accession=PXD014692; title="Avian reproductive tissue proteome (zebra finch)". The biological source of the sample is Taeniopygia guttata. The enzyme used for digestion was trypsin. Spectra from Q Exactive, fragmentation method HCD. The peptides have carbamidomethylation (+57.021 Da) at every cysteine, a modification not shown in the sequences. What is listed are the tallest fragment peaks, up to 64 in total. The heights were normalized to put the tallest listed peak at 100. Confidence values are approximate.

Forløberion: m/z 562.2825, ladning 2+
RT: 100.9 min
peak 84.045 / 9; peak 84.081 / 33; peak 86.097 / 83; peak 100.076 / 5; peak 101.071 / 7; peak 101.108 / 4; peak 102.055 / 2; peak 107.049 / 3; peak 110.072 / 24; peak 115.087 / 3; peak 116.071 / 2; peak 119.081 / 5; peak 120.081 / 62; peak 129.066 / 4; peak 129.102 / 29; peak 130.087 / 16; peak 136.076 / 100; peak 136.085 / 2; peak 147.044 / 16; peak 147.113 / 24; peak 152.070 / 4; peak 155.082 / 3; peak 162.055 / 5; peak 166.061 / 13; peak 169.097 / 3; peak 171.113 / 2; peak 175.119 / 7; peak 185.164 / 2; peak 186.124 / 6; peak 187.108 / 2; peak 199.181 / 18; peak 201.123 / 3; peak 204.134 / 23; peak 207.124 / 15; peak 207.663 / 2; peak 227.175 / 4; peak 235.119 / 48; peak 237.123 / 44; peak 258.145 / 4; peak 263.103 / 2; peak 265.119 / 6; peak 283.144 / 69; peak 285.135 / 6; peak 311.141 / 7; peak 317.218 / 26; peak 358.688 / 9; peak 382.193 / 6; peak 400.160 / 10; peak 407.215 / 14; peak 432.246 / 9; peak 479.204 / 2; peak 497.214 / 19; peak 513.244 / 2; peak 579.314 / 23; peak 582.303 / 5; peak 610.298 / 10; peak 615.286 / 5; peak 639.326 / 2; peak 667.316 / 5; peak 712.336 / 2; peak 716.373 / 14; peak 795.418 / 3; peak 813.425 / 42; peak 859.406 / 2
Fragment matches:
84.081: K-NH3 immonium
86.097: L/I immonium
101.108: K immonium
110.072: H immonium
120.081: F immonium
129.102: y1-H2O
130.087: y1-NH3
136.076: Y immonium
147.113: y1
171.113: internal-LG
186.124: y2-H2O
187.108: y2-NH3
204.134: y2
207.124: internal-PH-CO
235.119: internal-PH
263.103: internal-FD
283.144: a2
285.135: internal-HF
311.141: b2
317.218: y3
358.688: y6²⁺
400.160: internal-HFD
407.215: y7²⁺
432.246: y4
497.214: internal-PHFD
513.244: internal-HFDL
579.314: y5
610.298: internal-PHFDL
667.316: internal-PHFDLG
716.373: y6
795.418: y7-H2O
813.425: y7
Potential peptides: {"YFPHFDLGK": "very strong, 99%"}
Formula: C56H74N12O13 | Calculated mass: 1122.5498 Da | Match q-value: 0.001 | Measured neutral mass: 1122.550 Da